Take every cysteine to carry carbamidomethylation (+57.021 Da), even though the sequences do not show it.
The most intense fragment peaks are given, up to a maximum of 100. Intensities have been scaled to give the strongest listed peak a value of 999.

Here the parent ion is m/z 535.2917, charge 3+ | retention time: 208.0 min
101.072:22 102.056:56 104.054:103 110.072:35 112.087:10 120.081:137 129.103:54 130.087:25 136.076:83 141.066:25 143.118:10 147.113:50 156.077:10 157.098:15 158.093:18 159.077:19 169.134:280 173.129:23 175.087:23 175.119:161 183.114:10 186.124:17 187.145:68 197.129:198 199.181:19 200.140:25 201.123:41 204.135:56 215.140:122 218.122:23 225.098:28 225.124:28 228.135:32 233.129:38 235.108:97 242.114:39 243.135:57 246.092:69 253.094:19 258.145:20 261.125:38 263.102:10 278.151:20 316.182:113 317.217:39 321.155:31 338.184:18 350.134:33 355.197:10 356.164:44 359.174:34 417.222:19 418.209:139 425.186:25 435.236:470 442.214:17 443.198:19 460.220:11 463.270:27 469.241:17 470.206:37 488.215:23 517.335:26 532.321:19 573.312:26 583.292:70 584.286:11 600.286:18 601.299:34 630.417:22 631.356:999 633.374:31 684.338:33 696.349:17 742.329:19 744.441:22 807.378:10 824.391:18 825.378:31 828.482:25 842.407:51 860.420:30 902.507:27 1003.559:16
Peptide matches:
  ELMNLTGTIPVPYR, high, 99%
Elemental formula: C72H118N18O21S
Share of listed intensity explained: 73%
Backbone bonds with an ion: 9 of 13
From protein: Tumor susceptibility gene 101 protein (TSG101, Q99816)
Residues: 51-64
Stretches of unproven order: E1-L2, M3-N4, G7-T8, P10-V11
Ions assigned: a1 102.06, imm. M 104.05, imm. R-17 112.09, imm. Y 136.08, internal TG-18 141.07, y1-17 158.09, internal TG 159.08, internal PV-28 169.13, y1 175.12, internal PV 197.13, internal NL-28 200.14, a2 215.14, y3^2 218.12, b2-18 225.12, internal NL 228.14, internal PY-28 233.13, b2 243.14, internal MN 246.09, internal PY 261.13, y5^2 316.18, y2-17 321.16, y2 338.18, b3-18 356.16, internal LMN 359.17, y3-18 417.22, y3-17 418.21, y3 435.24, a4 460.22, b4-18 470.21, b4 488.22, b5-18 583.29, b5 601.30, y5 631.36, b6-18 684.34, y6 744.44, b8-18 842.41, b8 860.42, y8 902.51, y9 1003.56

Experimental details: Sample from Homo sapiens. Conditions of this sample: material: cell line; strain: IGROV1CP. Enzymatic digestion was performed using trypsin. Fragmentation mode: HCD.